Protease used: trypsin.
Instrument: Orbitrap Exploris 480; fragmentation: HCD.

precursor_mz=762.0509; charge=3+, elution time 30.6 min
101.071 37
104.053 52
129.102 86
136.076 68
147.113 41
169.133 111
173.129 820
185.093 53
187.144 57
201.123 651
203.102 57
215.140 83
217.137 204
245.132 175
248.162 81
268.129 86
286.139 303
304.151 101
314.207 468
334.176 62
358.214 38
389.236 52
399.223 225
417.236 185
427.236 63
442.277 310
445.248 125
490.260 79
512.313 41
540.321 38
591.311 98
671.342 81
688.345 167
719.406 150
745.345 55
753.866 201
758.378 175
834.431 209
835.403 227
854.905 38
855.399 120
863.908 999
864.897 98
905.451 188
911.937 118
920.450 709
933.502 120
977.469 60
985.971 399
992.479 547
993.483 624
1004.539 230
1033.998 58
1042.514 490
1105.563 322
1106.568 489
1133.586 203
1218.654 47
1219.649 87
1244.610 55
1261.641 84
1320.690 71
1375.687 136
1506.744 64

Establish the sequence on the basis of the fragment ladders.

Converting the precursor at m/z 762.0509 (3+) to neutral mass gives 2283.131 Da.

y series from the C-terminal end, starting value H2O + H+ (19.018):
y1 147.113: +128.095 = K
y2 248.162: +101.049 = T
y4 490.260: +242.098 = maybe N + Q; order not shown
y5 591.311: +101.051 = T
y6 719.406: +128.095 = K
y7 834.431: +115.025 = D
y8 933.502: +99.071 = V
y9 1004.539: +71.037 = A
y10 1133.586: +129.047 = E
y11 1261.641: +128.055 = Q
y12 1375.687: +114.046 = N
The gap from the last y ion to the whole peptide (MH+) is 908.45, which corresponds to a gap (residues unknown)

The b series goes from the N-terminus, and its starting value is a proton (1.007):
b2 201.123: +200.116 = maybe L/I + S, or T + V; order not shown
b3 314.207: +113.084 = L/I
b4 445.248: +131.041 = M

From b 445.248, y 1375.687 and the neutral mass: 464.21 = a gap (residues unknown)

Partial sequence: (200.116 Da)LM(464.21 Da)NQEAVDKT(242.098 Da)TK. L = Leu or Ile.

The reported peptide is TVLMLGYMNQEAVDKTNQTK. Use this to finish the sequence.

The gap of 200.116 is TV, calculated 200.116.
The gap of 464.21 is LGYM, calculated 464.209.
The gap of 242.098 is NQ, calculated 242.102.
Peptide mass: 2283.124 Da (calculated).

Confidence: confident, 99%
What each peak is: y1 +K at 147.113 | y2 +T at 248.162 | y4 +NQ at 490.260 | y5 +T at 591.311 | y6 +K at 719.406 | y7 +D at 834.431 | y8 +V at 933.502 | y9 +A at 1004.539 | y10 +E at 1133.586 | y11 +Q at 1261.641 | y12 +N at 1375.687 | y12^2 at 688.345 | y13^2 +M at 753.866 | y14^2 +Y at 835.403 | y15^2 +G at 863.908 | y16^2 +L at 920.450 | y17^2 +M at 985.971 | y18^2 +L at 1042.514 | b2 +TV at 201.123 | b3 +L at 314.207 | b4 +M at 445.248 | y1-H2O at 129.102 | y11-NH3 at 1244.610 | y15-H2O^2 at 854.905 | y15-NH3^2 at 855.399 | y16-NH3^2 at 911.937 | y18-NH3^2 at 1033.998 | b4-H2O at 427.236 | b5-H2O at 540.321 | a2 at 173.129 | LM-CO internal at 217.137 | LM internal at 245.132 | AVD internal at 286.139 | LGY internal at 334.176 | LML internal at 358.214 | immonium Q at 101.071 | immonium M at 104.053 | immonium Y at 136.076
Another precursor seems to contribute: TTTIISFSNDPVAR, charge 2, m/z 761.40; its peaks: b2 at 203.102 | b3 at 304.151 | b4 at 417.236 | y4 at 442.277 | y7 at 758.378 | y8 at 905.451 | y9 at 992.479 | y10 at 1105.563 | y11 at 1218.654